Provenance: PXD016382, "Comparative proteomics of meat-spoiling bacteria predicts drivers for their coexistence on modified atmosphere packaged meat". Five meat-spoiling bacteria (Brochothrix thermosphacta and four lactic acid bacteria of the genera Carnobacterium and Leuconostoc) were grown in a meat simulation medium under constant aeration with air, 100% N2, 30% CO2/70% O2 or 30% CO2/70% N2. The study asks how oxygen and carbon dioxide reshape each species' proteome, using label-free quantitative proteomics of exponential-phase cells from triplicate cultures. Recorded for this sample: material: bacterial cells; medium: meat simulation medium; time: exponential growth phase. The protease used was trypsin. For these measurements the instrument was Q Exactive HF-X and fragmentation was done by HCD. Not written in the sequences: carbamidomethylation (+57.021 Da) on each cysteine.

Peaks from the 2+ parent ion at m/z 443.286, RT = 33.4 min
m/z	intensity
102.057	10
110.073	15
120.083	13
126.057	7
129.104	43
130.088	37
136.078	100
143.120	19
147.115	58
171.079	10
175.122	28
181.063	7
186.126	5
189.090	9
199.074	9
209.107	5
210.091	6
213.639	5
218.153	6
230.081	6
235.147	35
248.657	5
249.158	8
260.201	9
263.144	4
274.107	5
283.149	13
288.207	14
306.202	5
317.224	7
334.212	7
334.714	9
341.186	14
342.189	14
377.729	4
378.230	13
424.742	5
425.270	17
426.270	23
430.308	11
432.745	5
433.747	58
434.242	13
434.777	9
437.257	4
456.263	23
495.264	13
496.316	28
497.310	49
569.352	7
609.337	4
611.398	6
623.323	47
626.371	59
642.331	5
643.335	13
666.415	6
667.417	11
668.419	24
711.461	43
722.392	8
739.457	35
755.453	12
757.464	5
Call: RAVELGLK
Confidence in the match: very high, 99%
Modified residues: none | Elemental formula: C39H72N12O11 | Theoretical neutral mass: 884.5444 Da | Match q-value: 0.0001
Fragment assignments:
102.057 immonium E
129.104 y1-H2O
130.088 y1-NH3
147.115 y1
260.201 y2
317.224 y3
430.308 y4
434.777 precursor-NH3++
456.263 b4
569.352 b5
626.371 b6
711.461 a7
739.457 b7